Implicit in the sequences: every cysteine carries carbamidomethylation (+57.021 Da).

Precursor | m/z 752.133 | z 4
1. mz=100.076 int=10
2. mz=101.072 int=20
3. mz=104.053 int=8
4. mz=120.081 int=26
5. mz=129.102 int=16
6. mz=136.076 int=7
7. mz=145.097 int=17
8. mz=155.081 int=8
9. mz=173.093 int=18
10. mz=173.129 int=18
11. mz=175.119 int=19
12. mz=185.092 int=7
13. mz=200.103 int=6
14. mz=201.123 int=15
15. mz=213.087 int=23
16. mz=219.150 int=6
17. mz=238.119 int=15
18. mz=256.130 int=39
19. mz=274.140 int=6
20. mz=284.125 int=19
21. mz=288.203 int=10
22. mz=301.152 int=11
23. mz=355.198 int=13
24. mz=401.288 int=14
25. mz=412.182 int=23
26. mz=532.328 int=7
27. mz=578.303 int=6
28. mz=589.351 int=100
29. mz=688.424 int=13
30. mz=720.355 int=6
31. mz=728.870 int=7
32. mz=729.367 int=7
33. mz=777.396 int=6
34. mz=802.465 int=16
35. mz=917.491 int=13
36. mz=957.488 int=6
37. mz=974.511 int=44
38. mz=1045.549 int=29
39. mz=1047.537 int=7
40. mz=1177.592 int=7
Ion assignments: {"y5": 589.351, "y9": 974.511, "b3-H2O": 256.130, "y10": 1045.549, "imm(F)": 120.081, "int. PD": 213.087, "int. PDAQ": 412.182, "imm(Q)": 101.072, "y1": 175.119, "int. PDA": 284.125, "int. TV-CO": 173.129, "b2": 173.093, "a2": 145.097, "y7": 802.465, "int. TV": 201.123, "y3": 401.288, "b4-H2O": 355.198, "y8": 917.491, "y6": 688.424, "y2": 288.203, "imm(M)": 104.053, "b2-H2O": 155.081, "int. PD-CO": 185.092, "y14^2 iso1": 729.367, "y4": 532.328, "y14^2": 728.870, "b3": 274.140, "y9-NH3": 957.488, "int. AQ": 200.103, "y11-H2O^2": 578.303, "y14-NH3^2": 720.355}
Rank 1: ATTVTGLEMFQKELPDAQAGDNVGMLLR (fairly confident, 90%)
Elemental formula: C129H213N35O43S2
Explained intensity: 87%
Backbone bonds with an ion: 13 of 27
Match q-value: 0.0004
Observed mass: 3004.503 Da
Order not shown by the fragments: A1-T2, V4-L14, P15-Q18

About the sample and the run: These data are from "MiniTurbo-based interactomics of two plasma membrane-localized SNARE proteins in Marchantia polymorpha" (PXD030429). Taxon: Marchantia polymorpha. Proteolysis was carried out with trypsin. Acquisition details: instrument Q Exactive, fragmentation HCD.